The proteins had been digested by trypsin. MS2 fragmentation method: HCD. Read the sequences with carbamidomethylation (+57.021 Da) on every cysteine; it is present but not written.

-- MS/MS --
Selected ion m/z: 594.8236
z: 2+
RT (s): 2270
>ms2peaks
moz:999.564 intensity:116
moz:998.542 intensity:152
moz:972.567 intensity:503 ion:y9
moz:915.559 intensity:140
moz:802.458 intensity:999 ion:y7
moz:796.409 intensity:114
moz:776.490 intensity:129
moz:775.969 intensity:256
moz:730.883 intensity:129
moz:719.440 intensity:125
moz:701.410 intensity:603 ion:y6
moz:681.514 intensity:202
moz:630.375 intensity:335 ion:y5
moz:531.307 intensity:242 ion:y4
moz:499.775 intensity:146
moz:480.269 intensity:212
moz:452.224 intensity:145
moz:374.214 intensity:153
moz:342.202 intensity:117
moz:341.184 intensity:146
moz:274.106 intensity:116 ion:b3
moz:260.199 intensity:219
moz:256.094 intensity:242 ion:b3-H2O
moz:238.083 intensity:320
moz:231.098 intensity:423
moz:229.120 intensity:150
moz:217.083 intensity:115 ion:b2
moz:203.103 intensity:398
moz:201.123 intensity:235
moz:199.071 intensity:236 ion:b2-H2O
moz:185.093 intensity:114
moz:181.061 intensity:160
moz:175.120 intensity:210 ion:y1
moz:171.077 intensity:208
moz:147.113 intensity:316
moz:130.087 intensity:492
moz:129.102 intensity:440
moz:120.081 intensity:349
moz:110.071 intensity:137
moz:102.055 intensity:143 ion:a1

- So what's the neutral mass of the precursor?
  1187.633 Da, found by subtracting 1.00728 from the m/z and multiplying the difference by 2.

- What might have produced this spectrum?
  (ac)-SSGLTAVWVAR - almost certain

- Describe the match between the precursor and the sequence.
  The m/z should be 594.8222 in theory, so the error is +2.3 ppm.

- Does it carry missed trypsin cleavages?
  Missed sites: 0.